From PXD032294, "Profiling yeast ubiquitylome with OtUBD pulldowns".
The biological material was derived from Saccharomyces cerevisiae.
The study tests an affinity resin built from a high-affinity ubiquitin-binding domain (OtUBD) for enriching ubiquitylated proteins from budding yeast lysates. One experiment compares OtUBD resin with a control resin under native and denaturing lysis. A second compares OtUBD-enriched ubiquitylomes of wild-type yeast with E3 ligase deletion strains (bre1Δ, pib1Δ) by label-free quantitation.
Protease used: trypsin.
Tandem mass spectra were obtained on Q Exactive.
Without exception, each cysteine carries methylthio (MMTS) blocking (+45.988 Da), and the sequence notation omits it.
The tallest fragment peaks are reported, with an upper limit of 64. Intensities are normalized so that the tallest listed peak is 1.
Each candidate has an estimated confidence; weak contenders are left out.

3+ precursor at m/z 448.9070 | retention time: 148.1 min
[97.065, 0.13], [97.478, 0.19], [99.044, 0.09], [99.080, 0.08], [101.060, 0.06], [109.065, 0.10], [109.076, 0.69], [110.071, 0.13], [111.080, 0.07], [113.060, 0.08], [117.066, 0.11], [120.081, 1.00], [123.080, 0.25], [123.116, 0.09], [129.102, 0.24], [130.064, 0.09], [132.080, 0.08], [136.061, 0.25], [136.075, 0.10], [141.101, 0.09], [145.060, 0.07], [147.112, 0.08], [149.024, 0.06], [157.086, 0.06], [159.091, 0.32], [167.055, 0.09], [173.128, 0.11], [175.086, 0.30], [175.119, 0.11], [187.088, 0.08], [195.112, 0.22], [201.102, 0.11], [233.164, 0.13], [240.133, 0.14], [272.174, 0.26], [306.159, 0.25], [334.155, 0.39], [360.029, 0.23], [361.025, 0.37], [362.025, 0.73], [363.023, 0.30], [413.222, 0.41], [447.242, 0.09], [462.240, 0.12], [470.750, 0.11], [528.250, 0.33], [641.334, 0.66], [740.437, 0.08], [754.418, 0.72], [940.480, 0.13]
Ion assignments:
mz,ion
175.119,y(1)+ +R
413.222,y(3)+ +HT
528.250,y(4)+ +D
641.334,y(5)+ +L
754.418,y(6)+ +L
470.750,y(7)++ +W
145.060,b(2)+ +GS
462.240,y(7)-NH3++
240.133,b(3)-H2O+
117.066,a(2)+
110.071,imm. H
120.081,imm. F
159.091,imm. W
Interpretation: GSLFWLLDHTR
Reliability: 0.99
Alternative assignments: none found
Modified residues: none
Molecular formula: C63H93N17O16
Calculated monoisotopic mass: 1343.6986 Da
Mass error: +0.4 ppm
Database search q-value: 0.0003
Species: Saccharomyces cerevisiae
Measured neutral mass: 1343.699 Da